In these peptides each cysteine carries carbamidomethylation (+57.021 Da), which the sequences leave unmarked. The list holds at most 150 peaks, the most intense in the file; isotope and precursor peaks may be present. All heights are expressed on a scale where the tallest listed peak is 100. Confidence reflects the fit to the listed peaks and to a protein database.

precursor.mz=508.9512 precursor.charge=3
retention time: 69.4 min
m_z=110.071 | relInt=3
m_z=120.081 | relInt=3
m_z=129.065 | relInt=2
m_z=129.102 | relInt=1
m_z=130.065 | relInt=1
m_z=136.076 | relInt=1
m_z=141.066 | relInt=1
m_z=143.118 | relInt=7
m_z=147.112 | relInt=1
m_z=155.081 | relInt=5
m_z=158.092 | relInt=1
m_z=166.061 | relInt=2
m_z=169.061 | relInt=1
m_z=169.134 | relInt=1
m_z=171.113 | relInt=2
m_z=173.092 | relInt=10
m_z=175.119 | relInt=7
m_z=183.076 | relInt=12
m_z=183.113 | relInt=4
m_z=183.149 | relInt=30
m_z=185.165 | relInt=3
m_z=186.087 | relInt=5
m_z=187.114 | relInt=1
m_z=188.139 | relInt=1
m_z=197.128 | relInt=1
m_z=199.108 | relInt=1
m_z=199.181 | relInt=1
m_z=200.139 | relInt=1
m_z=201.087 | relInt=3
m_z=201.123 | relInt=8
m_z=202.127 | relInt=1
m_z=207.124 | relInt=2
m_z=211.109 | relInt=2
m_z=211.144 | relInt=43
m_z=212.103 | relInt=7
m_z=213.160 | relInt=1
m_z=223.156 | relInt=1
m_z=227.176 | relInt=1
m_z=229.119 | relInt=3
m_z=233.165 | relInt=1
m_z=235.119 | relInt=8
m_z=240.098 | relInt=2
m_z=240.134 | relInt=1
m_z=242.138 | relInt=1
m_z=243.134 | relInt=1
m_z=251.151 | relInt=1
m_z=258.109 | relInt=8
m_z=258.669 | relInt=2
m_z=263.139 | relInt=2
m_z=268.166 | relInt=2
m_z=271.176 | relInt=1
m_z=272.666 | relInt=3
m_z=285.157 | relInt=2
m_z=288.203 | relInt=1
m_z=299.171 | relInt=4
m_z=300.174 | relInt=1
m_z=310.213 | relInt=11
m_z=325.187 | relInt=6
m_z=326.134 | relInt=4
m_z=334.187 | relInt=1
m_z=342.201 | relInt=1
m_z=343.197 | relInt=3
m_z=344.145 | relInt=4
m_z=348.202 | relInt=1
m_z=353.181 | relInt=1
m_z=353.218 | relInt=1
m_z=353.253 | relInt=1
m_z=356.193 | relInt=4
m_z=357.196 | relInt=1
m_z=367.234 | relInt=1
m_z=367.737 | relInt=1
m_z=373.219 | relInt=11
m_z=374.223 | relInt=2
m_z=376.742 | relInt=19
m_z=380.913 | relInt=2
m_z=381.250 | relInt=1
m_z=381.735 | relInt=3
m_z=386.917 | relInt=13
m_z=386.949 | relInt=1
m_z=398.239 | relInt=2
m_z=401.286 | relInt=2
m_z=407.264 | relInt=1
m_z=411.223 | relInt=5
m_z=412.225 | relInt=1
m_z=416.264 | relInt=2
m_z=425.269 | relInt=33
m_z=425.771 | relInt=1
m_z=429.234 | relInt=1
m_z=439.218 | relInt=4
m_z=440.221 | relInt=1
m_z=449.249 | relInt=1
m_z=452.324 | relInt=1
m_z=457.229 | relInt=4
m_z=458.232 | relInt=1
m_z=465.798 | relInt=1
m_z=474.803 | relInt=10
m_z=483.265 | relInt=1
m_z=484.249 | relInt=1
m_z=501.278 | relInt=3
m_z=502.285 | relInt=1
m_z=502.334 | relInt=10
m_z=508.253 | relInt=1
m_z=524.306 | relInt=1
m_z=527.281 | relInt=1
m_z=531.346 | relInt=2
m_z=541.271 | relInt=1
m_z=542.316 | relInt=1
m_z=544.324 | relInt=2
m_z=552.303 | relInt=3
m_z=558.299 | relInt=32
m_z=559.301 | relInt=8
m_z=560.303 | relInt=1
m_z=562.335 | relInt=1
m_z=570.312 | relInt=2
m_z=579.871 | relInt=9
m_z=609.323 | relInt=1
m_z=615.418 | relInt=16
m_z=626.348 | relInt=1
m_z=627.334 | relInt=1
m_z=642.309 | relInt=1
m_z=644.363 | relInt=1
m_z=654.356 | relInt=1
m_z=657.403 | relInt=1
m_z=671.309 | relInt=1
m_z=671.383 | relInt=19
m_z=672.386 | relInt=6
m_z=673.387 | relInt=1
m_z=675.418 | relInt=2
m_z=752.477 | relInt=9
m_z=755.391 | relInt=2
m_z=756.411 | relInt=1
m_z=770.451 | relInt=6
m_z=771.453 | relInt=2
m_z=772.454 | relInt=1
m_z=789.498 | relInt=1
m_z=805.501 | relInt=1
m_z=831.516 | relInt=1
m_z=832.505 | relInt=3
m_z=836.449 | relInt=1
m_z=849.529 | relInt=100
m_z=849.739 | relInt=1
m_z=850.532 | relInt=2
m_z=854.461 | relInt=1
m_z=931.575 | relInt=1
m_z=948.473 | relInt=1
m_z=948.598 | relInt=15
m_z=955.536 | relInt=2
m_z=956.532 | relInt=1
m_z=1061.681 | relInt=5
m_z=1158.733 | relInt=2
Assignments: 175.12 -> y1, 373.22 -> y3, 187.11 -> y3^2, 501.28 -> y4, 558.30 -> y5, 671.38 -> y6, 770.45 -> y7, 955.54 -> y9, 229.12 -> b2, 344.15 -> b3, 457.23 -> b4, 570.31 -> b5, 627.33 -> b6, 755.39 -> b7, 854.46 -> b8, 158.09 -> y1-NH3, 356.19 -> y3-NH3, 483.27 -> y4-H2O, 484.25 -> y4-NH3, 242.14 -> y4-H2O^2, 541.27 -> y5-NH3, 654.36 -> y6-NH3, 211.11 -> b2-H2O, 326.13 -> b3-H2O, 439.22 -> b4-H2O, 552.30 -> b5-H2O, 609.32 -> b6-H2O, 836.45 -> b8-H2O, 201.12 -> a2, 429.23 -> a4, 542.32 -> a5, 285.16 -> int(GQV), 299.17 -> int(LGQ), 342.20 -> int(DIL), 398.24 -> int(LGQV), 202.13 -> a2 isotope, 300.17 -> int(LGQ) isotope, 357.20 -> y3-NH3 isotope, 374.22 -> y3 isotope, 440.22 -> b4-H2O isotope, 458.23 -> b4 isotope, 502.29 -> y4 isotope, 559.30 -> y5 isotope, 560.30 -> y5 2nd isotope, 672.39 -> y6 isotope, 673.39 -> y6 2nd isotope, 771.45 -> y7 isotope, 772.45 -> y7 2nd isotope, 956.53 -> y9 isotope
Ranked matches:
* EVDILGQVLGQPTR [confident]
Calculated monoisotopic mass: 1523.8308 Da
Precursor error: +0.7 ppm
Bonds covered: 11 of 13
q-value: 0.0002
Protein match: Phosphoglycerate kinase (pgk, A0A857DM69)

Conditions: In terms of species, the sample is from Dehalobacter restrictus. Proteins were proteolysed with trypsin. The instrument was Orbitrap Exploris 480, and the fragmentation method was HCD.